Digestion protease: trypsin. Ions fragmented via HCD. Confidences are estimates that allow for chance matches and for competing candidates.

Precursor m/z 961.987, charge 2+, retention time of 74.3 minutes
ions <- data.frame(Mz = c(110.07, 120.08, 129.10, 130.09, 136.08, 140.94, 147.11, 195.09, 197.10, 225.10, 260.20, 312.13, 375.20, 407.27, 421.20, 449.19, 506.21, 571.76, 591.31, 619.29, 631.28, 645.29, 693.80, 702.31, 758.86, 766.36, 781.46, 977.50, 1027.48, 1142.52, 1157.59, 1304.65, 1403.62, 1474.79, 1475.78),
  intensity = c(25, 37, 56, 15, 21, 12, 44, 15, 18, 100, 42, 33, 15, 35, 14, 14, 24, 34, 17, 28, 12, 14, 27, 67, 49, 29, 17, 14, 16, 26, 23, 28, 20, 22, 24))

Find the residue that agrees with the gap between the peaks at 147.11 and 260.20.
The observed gap, 113.09, agrees with the residue mass of leucine or isoleucine (L/I), 113.08.

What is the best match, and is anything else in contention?
  SHSHGLFFNDFNLFLK (firm)

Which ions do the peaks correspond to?
110.07 -> imm(H) | 120.08 -> imm(F) | 129.10 -> y(1)-H2O | 130.09 -> y(1)-NH3 | 147.11 -> y(1) | 195.09 -> int(HG) | 197.10 -> a(2) | 225.10 -> b(2) | 260.20 -> y(2) | 312.13 -> b(3) | 375.20 -> int(FNL) | 407.27 -> y(3) | 421.20 -> a(4) | 449.19 -> b(4) | 506.21 -> b(5) | 571.76 -> b(10)^2 | 619.29 -> b(6) | 645.29 -> b(11)^2 | 693.80 -> b(12)-NH3^2 | 702.31 -> b(12)^2 | 758.86 -> b(13)^2 | 766.36 -> b(7) | 781.46 -> y(6) | 1027.48 -> b(9) | 1142.52 -> b(10) | 1157.59 -> y(9) | 1304.65 -> y(10) | 1403.62 -> b(12) | 1474.79 -> y(12)

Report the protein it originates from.
Mitochondrial peculiar membrane protein 1 (MPM1, P40364), residues 124 to 139.